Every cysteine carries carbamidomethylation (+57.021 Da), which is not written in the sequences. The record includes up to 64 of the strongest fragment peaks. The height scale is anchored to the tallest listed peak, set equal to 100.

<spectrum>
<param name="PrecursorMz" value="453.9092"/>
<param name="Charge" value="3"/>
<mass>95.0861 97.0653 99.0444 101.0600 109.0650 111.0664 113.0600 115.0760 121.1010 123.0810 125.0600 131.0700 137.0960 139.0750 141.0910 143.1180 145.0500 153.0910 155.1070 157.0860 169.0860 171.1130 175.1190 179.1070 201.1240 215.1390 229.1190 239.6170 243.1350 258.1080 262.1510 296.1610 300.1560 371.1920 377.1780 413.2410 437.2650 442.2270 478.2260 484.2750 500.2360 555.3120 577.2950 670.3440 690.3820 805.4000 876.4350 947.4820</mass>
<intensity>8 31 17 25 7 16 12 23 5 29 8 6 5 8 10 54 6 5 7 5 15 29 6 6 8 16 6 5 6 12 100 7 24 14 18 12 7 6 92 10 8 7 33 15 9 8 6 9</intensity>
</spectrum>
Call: AVEIAADLVTDSR [99%]
Modified residues: none | Precursor error: +1.2 ppm | Bonds covered: 11 of 12 | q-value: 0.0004 | Observed mass: 1358.706 Da | Order not fixed by the main ion series: A1-V2
What each peak is: 143.1180 a2, 171.1130 b2, 175.1190 y1, 201.1240 internal VT, 215.1390 internal EI-CO, 229.1190 internal VE, 239.6170 y4^2, 243.1350 internal EI, 258.1080 internal AAD, 262.1510 y2, 300.1560 b3, 371.1920 internal IAAD, 377.1780 y3, 413.2410 b4, 478.2260 y4, 484.2750 b5, 555.3120 b6, 577.2950 y5, 670.3440 b7, 690.3820 y6, 805.4000 y7, 876.4350 y8, 947.4820 y9

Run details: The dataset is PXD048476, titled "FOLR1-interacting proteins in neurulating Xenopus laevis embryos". Species sampled: Xenopus laevis. For digestion, trypsin was used. The instrument in this experiment was Q Exactive.